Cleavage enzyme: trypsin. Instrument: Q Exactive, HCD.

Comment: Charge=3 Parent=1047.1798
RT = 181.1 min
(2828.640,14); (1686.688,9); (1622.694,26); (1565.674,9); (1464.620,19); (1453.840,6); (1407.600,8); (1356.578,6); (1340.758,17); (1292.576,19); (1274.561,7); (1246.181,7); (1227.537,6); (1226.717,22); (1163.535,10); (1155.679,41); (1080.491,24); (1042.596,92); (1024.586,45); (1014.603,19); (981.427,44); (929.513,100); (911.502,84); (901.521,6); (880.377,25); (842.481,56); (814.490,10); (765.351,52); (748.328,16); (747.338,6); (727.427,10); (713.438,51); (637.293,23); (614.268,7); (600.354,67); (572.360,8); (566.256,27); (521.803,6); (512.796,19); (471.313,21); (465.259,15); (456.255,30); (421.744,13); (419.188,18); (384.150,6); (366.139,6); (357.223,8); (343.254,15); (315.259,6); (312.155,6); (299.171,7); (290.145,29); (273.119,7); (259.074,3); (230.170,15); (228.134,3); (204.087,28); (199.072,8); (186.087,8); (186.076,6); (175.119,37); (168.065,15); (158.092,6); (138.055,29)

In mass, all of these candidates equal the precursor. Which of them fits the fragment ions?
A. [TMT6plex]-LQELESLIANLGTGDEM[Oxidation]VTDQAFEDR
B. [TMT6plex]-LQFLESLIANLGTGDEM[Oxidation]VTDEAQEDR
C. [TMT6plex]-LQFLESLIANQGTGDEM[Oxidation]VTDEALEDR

[TMT6plex]-LQELESLIANLGTGDEM[Oxidation]VTDQAFEDR, labeled A.

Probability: 0.99
Identified fragments: 158.092 y_1-NH3, 175.119 y_1, 186.087 int AN, 228.134 int NL, 230.170 whole tag, 273.119 y_2-NH3, 290.145 y_2, 299.171 int IAN, 315.259 a_1, 343.254 b_1, 419.188 y_3, 471.313 b_2, 566.256 y_4, 572.360 a_3, 600.354 b_3, 614.268 y_10^2+, 637.293 y_5, 713.438 b_4, 747.338 y_6-H2O, 748.328 y_6-NH3, 765.351 y_6, 814.490 a_5, 842.481 b_5, 880.377 y_7, 901.521 a_6, 911.502 b_6-H2O, 929.513 b_6, 981.427 y_8, 1014.603 a_7, 1024.586 b_7-H2O, 1042.596 b_7, 1080.491 y_9, 1155.679 b_8, 1163.535 y_10-CH4SO, 1226.717 b_9, 1227.537 y_10, 1292.576 y_11-CH4SO, 1340.758 b_10, 1356.578 y_11, 1407.600 y_12-CH4SO, 1453.840 b_11, 1464.620 y_13-CH4SO, 1565.674 y_14-CH4SO, 1622.694 y_15-CH4SO, 1686.688 y_15